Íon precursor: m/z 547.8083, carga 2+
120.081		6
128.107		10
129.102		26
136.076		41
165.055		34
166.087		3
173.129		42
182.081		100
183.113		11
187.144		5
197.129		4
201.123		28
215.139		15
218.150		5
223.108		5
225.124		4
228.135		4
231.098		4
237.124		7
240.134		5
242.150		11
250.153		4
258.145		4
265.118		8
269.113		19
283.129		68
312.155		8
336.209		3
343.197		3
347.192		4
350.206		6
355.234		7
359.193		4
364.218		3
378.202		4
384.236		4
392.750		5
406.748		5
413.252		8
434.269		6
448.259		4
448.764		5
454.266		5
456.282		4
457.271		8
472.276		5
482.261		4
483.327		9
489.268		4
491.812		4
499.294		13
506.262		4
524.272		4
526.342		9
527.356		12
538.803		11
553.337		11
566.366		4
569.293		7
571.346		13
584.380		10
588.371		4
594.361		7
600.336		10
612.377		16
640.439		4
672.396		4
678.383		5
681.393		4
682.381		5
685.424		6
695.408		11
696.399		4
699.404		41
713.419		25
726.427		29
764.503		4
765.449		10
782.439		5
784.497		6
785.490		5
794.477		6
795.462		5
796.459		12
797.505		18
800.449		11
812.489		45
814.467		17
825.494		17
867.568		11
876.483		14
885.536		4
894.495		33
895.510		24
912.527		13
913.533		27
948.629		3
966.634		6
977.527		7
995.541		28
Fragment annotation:
| m/z | ion |
|---|---|
| 182.08 | y1 |
| 283.13 | y2 |
| 524.27 | y4 |
| 765.45 | y6 |
| 894.50 | y7 |
| 995.54 | y8 |
| 201.12 | b2 |
| 571.35 | b5 |
| 699.40 | b6 |
| 350.21 | b6^2+ |
| 812.49 | b7 |
| 406.75 | b7^2+ |
| 913.53 | b8 |
| 457.27 | b8^2+ |
| 265.12 | y2-H2O |
| 378.20 | y3-H2O |
| 506.26 | y4-H2O |
| 876.48 | y7-H2O |
| 977.53 | y8-H2O |
| 489.27 | y8-H2O^2+ |
| 183.11 | b2-H2O |
| 312.16 | b3-H2O |
| 553.34 | b5-H2O |
| 681.39 | b6-H2O |
| 682.38 | b6-NH3 |
| 794.48 | b7-H2O |
| 795.46 | b7-NH3 |
| 173.13 | a2 |
| 784.50 | a7 |
| 885.54 | a8 |
| 538.80 | prec-H2O^2+ |
| 187.14 | internal LT-CO |
| 197.13 | internal LT-H2O |
| 215.14 | internal LT |
| 231.10 | internal TE |
| 240.13 | internal EK-H2O |
| 242.15 | internal LQ |
| 258.15 | internal EK |
| 343.20 | internal QLT |
| 355.23 | internal LQL |
| 359.19 | internal TEK |
| 456.28 | internal LQLT |
| 472.28 | internal TEKL |
| 483.33 | internal KLQL |
| 136.08 | imm Y |
Best candidate: VTEKLQLTY
Reliability: 0.99
Alternative assignments: none close
Modified residues: none; Chemical formula: C50H83N11O16; Calculated monoisotopic mass: 1093.6019 Da; Error: +0.1 ppm; Matched intensity: 58%; Bond coverage: 7 of 8; Order not shown by the fragments: K4-L5

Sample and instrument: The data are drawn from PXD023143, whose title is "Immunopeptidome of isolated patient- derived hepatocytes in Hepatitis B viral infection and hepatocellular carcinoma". The sample material stems from Homo sapiens. The analysis was done without digesting the sample with a protease. Run on Orbitrap Fusion Lumos, fragmented with HCD.